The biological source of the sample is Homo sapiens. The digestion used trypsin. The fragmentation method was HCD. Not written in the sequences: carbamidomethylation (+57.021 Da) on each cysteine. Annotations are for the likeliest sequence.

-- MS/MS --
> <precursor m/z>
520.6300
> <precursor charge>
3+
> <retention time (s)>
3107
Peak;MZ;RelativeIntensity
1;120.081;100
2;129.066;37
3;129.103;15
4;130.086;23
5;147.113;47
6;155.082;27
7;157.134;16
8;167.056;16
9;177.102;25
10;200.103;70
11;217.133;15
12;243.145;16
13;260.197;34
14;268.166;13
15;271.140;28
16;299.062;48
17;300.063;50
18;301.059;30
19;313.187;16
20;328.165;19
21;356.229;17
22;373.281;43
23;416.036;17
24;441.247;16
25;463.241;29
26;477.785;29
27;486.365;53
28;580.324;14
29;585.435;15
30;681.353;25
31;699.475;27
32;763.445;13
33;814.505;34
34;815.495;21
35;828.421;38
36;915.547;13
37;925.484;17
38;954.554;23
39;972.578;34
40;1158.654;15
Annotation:
| m/z | ion |
|---|---|
| 147.113 | y1 |
| 260.197 | y2 |
| 373.281 | y3 |
| 486.365 | y4 |
| 585.435 | y5 |
| 699.475 | y6 |
| 814.505 | y7 |
| 915.547 | y8 |
| 972.578 | y9 |
| 129.066 | b2 |
| 200.103 | b3 |
| 271.140 | b4 |
| 441.247 | b6 |
| 129.103 | y1-H2O |
| 130.086 | y1-NH3 |
| 954.554 | y9-H2O |
| 477.785 | y9-H2O^2 |
| 1158.654 | y11-H2O |
| 580.324 | y11-NH3^2 |
| 243.145 | a4 |
| 313.187 | int(GAAL) |
| 120.081 | imm F |
Best match: AGAALGFGTDNVILIK
Confidence: 0.99
Elemental formula: C71H118N18O21; Monoisotopic mass: 1558.8719 Da; Mass error: -2.4 ppm; Bonds covered: 13 of 15; Protein match: Glutamate decarboxylase 1 (GAD1, Q99259); Protein positions: 297-312; Residues whose order the peaks leave open: A1-G2, L5-G6